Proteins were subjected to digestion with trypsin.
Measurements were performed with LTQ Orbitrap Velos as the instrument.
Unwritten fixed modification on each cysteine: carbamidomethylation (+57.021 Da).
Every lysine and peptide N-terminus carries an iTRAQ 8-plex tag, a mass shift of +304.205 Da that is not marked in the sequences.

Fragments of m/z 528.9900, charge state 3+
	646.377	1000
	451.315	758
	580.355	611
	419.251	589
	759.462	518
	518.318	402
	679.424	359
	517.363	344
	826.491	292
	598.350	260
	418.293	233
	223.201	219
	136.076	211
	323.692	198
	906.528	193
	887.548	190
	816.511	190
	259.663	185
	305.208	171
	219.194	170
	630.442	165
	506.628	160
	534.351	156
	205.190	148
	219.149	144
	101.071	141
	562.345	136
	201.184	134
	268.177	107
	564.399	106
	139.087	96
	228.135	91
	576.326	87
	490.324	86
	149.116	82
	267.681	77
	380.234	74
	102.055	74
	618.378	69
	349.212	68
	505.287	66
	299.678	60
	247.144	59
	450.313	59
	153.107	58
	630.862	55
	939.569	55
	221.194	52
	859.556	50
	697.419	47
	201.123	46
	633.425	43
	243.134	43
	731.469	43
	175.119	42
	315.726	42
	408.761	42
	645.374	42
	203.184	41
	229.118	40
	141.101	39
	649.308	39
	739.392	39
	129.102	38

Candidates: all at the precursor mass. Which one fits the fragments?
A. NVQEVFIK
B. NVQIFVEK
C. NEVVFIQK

B, sequence NVQIFVEK. Matched fragment ions of the b and y series: 6 for A, 10 for B and 2 for C.

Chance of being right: 0.99
Annotated peaks:
y1 451.315
y2 580.355
y3 679.424
y4 826.491
y5 939.569
b1 419.251
b2 518.318
b3 646.377
b4 759.462
b5 906.528
y2-H2O 562.345
a2 490.324
a3 618.378
a4 731.469
int(VE-CO) 201.123
int(FV-CO) 219.149
int(VE) 229.118
int(FV) 247.144
immonium Q 101.071
immonium E 102.055
intact tag 305.208